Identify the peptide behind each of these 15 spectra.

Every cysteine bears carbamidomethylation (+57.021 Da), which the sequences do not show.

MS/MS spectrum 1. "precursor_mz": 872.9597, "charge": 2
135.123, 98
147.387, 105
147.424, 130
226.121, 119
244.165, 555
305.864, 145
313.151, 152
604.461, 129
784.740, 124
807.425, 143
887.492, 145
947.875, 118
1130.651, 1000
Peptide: SPQSSQPLIYTEGLPK (confidence 0.90)
Precursor error: +0.3 ppm
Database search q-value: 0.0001
Order not shown by the fragments: S1-Q3, S4-Q6, P7-I9, Y10-L14, P15-K16
Assignments:
mz,ion
226.121,internal-PQ
244.165,y2
313.151,b3
807.425,y7
1130.651,y10

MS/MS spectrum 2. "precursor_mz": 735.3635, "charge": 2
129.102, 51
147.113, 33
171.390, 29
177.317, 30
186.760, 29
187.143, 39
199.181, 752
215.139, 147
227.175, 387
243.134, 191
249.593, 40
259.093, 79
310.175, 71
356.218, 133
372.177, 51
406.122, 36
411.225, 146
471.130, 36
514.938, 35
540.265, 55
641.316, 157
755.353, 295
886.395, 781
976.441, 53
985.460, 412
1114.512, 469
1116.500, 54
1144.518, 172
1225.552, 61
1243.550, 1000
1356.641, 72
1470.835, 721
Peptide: ILEEVMNTETYK (confidence 0.99)
Precursor error: +0.3 ppm
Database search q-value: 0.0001
Order not shown by the fragments: none
Assignments:
mz,ion
129.102,y1-H2O
147.113,y1
199.181,a2
215.139,internal-LE-CO
227.175,b2
243.134,internal-LE
259.093,internal-EE
310.175,y2
356.218,b3
372.177,internal-LEE
411.225,y3
540.265,y4
641.316,y5
755.353,y6
886.395,y7
985.460,y8
1114.512,y9
1225.552,y10-H2O
1243.550,y10
1356.641,y11

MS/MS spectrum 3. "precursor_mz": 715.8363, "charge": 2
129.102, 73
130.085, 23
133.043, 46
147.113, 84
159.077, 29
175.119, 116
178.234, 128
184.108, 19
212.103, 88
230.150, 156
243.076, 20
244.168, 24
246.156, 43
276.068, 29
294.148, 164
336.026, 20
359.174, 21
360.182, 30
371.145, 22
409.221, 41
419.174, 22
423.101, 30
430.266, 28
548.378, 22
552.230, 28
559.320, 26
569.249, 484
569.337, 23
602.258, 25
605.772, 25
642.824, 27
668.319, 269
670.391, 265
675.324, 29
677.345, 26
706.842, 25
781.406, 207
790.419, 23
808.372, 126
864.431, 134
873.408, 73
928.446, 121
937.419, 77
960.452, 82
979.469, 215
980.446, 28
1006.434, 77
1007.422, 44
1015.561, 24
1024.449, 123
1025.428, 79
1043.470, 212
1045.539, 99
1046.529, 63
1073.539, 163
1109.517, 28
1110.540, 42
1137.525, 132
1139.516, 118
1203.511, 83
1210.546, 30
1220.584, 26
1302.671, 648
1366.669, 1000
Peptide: RM[Oxidation]DIFEESIM[Oxidation]K (confidence 0.90)
Precursor error: -0.1 ppm
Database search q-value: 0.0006
Order not shown by the fragments: R1-D3, I4-E6
Assignments:
mz,ion
129.102,y1-H2O
130.085,y1-NH3
147.113,y1
230.150,y2-CH4SO
294.148,y2
419.174,b3
430.266,y4-CH4SO
706.842,parent-H2O^2+
808.372,b6
937.419,b7
960.452,b8-CH4SO
1006.434,b8-H2O
1007.422,b8-NH3
1024.449,b8
1073.539,b9-CH4SO
1109.517,y9-H2O
1137.525,b9

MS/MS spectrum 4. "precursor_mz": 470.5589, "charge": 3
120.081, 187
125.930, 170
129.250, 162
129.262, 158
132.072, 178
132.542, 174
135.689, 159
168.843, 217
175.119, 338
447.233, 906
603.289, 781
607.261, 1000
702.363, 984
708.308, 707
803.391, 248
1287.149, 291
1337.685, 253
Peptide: M[Oxidation]REIGVTCSGQR (confidence 0.90)
Precursor error: -0.2 ppm
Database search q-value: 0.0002
Order not shown by the fragments: M1-G5, S9-Q11
Assignments:
mz,ion
175.119,y1
447.233,y4
603.289,b5
607.261,y5
702.363,b6
708.308,y6

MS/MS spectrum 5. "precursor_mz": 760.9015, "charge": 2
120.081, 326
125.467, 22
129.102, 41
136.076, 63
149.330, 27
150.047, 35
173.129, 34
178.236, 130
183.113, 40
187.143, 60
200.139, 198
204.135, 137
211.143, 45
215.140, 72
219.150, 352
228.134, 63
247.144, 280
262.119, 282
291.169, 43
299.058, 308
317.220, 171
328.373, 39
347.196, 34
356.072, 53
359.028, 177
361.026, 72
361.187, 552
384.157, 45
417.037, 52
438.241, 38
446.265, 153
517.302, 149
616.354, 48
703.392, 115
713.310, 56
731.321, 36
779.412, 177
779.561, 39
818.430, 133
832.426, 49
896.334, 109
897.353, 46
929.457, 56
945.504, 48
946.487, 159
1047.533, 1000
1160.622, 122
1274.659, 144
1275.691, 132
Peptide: VFNITQDSVAELGK (confidence 0.99)
Precursor error: +0.1 ppm
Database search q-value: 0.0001
Order not shown by the fragments: V1-F2, S8-V9, G13-K14
Assignments:
mz,ion
120.081,Imm-F
129.102,y1-H2O
187.143,internal-IT-CO
200.139,internal-NI-CO
204.135,y2
215.140,internal-IT
219.150,a2
228.134,internal-NI
247.144,b2
262.119,internal-FN
317.220,y3
361.187,b3
446.265,y4
517.302,y5
703.392,y7
818.430,y8
929.457,y9-NH3
946.487,y9
1047.533,y10
1160.622,y11
1274.659,y12

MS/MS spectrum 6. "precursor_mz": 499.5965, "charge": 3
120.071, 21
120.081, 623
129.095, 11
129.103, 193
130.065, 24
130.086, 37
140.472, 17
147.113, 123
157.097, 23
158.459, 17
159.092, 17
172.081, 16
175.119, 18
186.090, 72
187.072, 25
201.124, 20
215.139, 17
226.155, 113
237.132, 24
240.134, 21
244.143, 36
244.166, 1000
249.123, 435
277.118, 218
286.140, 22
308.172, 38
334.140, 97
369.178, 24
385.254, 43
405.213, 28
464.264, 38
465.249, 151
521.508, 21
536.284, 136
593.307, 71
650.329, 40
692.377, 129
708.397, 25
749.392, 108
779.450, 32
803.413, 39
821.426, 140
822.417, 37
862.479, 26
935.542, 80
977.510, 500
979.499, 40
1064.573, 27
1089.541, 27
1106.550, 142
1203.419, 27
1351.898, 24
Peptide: FEGVEGVAHVIDPK (confidence 0.99)
Precursor error: +0.4 ppm
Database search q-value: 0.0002
Order not shown by the fragments: F1-E2, E5-D12
Assignments:
mz,ion
120.081,Imm-F
129.103,y1-H2O
130.086,y1-NH3
147.113,y1
157.097,internal-GV
187.072,internal-EG
226.155,y2-H2O
244.166,y2
249.123,a2
277.118,b2
286.140,internal-EGV
308.172,internal-VAH
334.140,b3
465.249,internal-HVID
1064.573,y10

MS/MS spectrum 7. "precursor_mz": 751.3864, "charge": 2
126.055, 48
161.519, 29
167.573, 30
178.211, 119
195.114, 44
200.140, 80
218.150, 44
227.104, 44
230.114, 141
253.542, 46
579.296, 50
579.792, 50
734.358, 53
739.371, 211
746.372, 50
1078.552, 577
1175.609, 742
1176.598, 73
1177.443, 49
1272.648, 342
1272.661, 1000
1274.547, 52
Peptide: TQPPPEIPDGVSHK (confidence 0.90)
Precursor error: +0.7 ppm
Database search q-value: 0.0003
Order not shown by the fragments: T1-Q2, P5-I7, P8-K14
Assignments:
mz,ion
195.114,internal-PP
227.104,internal-PE
230.114,b2
579.296,y11-H2O^2+
579.792,y11-NH3^2+
739.371,y7
746.372,b7-NH3
1078.552,y10
1175.609,y11
1272.661,y12

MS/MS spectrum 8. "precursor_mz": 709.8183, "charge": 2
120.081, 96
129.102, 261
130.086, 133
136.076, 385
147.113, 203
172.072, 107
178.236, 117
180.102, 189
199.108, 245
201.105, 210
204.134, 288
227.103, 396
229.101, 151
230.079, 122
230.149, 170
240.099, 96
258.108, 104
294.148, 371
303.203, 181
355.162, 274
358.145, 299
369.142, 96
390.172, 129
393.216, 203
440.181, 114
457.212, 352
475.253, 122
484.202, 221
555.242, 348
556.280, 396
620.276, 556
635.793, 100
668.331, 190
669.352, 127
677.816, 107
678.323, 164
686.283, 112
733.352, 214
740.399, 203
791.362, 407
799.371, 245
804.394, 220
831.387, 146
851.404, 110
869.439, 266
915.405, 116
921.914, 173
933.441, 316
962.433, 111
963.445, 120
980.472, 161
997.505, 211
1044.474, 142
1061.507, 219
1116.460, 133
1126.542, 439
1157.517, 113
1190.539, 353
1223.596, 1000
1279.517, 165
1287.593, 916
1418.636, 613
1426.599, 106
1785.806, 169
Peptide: MPEQEAIYYM[Oxidation]K (confidence 0.99)
Precursor error: -2.6 ppm
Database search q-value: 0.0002
Order not shown by the fragments: none
Assignments:
mz,ion
129.102,y1-H2O
130.086,y1-NH3
136.076,Imm-Y
147.113,y1
201.105,a2
229.101,b2
230.149,y2-CH4SO
294.148,y2
355.162,internal-PEQ
358.145,b3
393.216,y3-CH4SO
440.181,y3-NH3
457.212,y3
484.202,internal-PEQE
555.242,internal-PEQEA
556.280,y4-CH4SO
620.276,y4
635.793,y10-NH3^2+
686.283,b6
733.352,y5
740.399,y6-CH4SO
799.371,b7
804.394,y6
869.439,y7-CH4SO
933.441,y7
962.433,b8
963.445,b8 M+1
997.505,y8-CH4SO
1044.474,y8-NH3
1061.507,y8
1126.542,y9-CH4SO
1190.539,y9
1223.596,y10-CH4SO
1287.593,y10
1418.636,parent

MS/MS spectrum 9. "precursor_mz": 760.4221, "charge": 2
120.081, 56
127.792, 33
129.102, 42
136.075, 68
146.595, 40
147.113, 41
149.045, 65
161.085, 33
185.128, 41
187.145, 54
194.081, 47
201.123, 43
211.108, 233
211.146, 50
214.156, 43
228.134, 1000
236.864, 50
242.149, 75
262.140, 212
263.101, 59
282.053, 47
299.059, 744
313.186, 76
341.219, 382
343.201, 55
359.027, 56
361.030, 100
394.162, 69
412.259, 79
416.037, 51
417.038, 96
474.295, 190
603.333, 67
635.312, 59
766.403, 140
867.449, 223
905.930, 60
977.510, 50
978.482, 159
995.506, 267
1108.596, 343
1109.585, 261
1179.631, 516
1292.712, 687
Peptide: VQLAIQTYELVDK (confidence 0.99)
Precursor error: +0.2 ppm
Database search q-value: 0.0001
Order not shown by the fragments: V1-Q2, L10-V11
Assignments:
mz,ion
129.102,y1-H2O
136.075,Imm-Y
147.113,y1
185.128,internal-LA
211.108,b2-NH3
214.156,internal-QL-CO
228.134,b2
242.149,internal-QL
262.140,y2
313.186,internal-QLA
341.219,b3
343.201,y3-H2O
394.162,internal-TYE
412.259,b4
474.295,y4
603.333,y5
766.403,y6
867.449,y7
977.510,y8-H2O
978.482,y8-NH3
995.506,y8
1108.596,y9
1179.631,y10
1292.712,y11

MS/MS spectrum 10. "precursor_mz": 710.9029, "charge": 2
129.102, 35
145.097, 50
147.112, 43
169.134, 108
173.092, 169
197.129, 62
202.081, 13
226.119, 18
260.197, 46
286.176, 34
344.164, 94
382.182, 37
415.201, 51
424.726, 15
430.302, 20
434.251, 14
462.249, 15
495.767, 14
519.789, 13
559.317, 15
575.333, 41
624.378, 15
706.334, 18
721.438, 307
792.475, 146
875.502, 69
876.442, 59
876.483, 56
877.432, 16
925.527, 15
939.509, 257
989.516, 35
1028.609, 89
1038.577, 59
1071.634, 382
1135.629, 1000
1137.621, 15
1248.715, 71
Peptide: TAIPVM[Oxidation]APGHGIIK (confidence 0.99)
Precursor error: +0.3 ppm
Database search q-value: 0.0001
Order not shown by the fragments: T1-A2, G9-H10, G11-I12
Assignments:
mz,ion
129.102,y1-H2O
145.097,a2
147.112,y1
169.134,internal-PV-CO
173.092,b2
197.129,internal-PV
226.119,internal-APG
260.197,y2
286.176,b3
344.164,internal-PVM[Oxidation]
415.201,internal-PVM[Oxidation]A
430.302,y4
462.249,internal-PGHGI
519.789,y10^2+
575.333,internal-PGHGII
624.378,y6
721.438,y7
792.475,y8
939.509,y9
1038.577,y10
1071.634,y11-CH4SO
1135.629,y11
1248.715,y12

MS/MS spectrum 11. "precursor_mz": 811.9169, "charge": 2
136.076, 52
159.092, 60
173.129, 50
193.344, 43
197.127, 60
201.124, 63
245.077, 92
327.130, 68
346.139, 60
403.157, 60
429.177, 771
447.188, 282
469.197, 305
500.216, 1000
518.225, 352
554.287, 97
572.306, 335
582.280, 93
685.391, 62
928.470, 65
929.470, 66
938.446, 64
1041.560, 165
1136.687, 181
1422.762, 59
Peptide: [Gln->pyro-Glu]-QIEDIINELPNDVK (confidence 0.90)
Precursor error: -0.4 ppm
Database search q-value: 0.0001
Order not shown by the fragments: Q1-D4, N7-E8, P10-K14
Assignments:
mz,ion
197.127,a2
327.130,internal-PND
469.197,b4
554.287,y5-H2O
572.306,y5
582.280,b5
685.391,y6
928.470,y8
929.470,y8 M+1
938.446,b8
1041.560,y9

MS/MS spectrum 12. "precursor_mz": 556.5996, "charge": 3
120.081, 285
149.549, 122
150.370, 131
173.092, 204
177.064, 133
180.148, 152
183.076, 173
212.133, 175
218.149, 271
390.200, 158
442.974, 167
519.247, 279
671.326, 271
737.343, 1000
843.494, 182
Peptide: EALIDELM[Oxidation]FAEGDAK (confidence 0.90)
Precursor error: +0.6 ppm
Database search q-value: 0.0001
Order not shown by the fragments: E1-E6, L7-M8, F9-A10, G12-D13, A14-K15
Assignments:
mz,ion
120.081,Imm-F
173.092,a2
183.076,b2-H2O
218.149,y2
390.200,y4
519.247,y5
671.326,b6
737.343,y7

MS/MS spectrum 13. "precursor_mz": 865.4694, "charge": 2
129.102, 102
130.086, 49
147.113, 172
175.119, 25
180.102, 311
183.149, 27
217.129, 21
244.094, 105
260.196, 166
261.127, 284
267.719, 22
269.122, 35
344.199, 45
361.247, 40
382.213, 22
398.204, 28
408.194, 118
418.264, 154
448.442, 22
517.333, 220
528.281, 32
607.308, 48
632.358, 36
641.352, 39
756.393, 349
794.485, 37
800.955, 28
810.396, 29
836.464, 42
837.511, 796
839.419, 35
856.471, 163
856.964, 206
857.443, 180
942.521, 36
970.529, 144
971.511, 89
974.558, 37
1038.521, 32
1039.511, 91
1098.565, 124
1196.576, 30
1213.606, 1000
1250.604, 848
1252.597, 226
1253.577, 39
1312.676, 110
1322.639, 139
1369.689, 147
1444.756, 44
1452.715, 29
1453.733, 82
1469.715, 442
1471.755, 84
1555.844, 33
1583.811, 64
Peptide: ERLEIDTLQDVGTLK (confidence 0.99)
Precursor error: -0.9 ppm
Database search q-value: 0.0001
Order not shown by the fragments: R2-E4
Assignments:
mz,ion
129.102,y1-H2O
130.086,y1-NH3
147.113,y1
244.094,internal-QD
260.196,y2
269.122,b2-NH3
361.247,y3
382.213,b3-NH3
418.264,y4
517.333,y5
528.281,b4
607.308,b10^2+
632.358,y6
641.352,b5
756.393,b6
800.955,y14^2+
839.419,b7-H2O
856.471,parent-H2O^2+
856.964,parent-NH3^2+
857.443,b7
942.521,a8
970.529,b8
974.558,y9
1098.565,b9
1196.576,b10-NH3
1213.606,b10
1312.676,b11
1369.689,b12
1452.715,b13-H2O
1453.733,b13-NH3
1583.811,b14

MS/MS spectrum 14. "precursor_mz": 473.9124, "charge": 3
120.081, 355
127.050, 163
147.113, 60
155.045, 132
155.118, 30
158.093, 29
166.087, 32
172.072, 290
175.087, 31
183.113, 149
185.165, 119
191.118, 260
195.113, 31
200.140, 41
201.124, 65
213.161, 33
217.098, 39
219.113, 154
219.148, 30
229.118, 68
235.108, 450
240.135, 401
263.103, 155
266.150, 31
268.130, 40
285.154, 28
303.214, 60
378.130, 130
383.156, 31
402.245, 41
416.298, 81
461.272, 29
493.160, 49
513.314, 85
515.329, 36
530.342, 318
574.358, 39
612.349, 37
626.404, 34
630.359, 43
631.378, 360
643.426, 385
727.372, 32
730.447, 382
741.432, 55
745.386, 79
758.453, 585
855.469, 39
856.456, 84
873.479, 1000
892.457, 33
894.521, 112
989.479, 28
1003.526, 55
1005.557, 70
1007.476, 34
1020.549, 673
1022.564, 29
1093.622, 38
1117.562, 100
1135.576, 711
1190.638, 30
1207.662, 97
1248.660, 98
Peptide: GNIDFDDLNLRK (confidence 0.99)
Precursor error: -0.0 ppm
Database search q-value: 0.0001
Order not shown by the fragments: G1-N2
Assignments:
mz,ion
120.081,Imm-F
147.113,y1
155.045,b2-NH3
172.072,b2
200.140,y3-NH3^2+
201.124,internal-ID-CO
229.118,internal-ID
235.108,internal-DF-CO
263.103,internal-DF
268.130,b3-NH3
285.154,b3
303.214,y2
378.130,internal-DFD
383.156,b4-NH3
416.298,y3
493.160,internal-DFDD
513.314,y4-NH3
530.342,y4
626.404,y5-NH3
643.426,y5
741.432,y6-NH3
758.453,y6
855.469,y7-H2O
856.456,y7-NH3
873.479,y7
1003.526,y8-NH3
1020.549,y8
1117.562,y9-H2O
1135.576,y9
1248.660,y10

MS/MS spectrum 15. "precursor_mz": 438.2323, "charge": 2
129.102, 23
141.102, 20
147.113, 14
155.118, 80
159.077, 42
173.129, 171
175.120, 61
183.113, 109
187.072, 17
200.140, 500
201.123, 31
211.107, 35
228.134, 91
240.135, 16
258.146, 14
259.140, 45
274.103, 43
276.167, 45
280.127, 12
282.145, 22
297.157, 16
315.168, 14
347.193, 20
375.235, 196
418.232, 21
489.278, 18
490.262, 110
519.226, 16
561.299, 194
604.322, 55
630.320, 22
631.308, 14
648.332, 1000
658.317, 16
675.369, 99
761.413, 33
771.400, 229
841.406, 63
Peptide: NLSADVTR (confidence 0.99)
Precursor error: -0.9 ppm
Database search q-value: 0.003
Order not shown by the fragments: none
Assignments:
mz,ion
159.077,internal-SA
173.129,internal-LS-CO
175.120,y1
183.113,internal-LS-H2O
187.072,internal-AD
200.140,a2
201.123,internal-LS
211.107,b2-NH3
228.134,b2
259.140,y2-NH3
274.103,internal-SAD
276.167,y2
297.157,b3-H2O
315.168,b3
375.235,y3
490.262,y4
561.299,y5
630.320,y6-H2O
631.308,y6-NH3
648.332,y6
761.413,y7

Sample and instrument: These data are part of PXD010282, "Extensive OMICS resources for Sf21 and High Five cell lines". The study covers Spodoptera frugiperda and Trichoplusia ni. Proteolytic enzyme: trypsin. Fragments with a clear isotope pattern were recalculated as singly charged ions.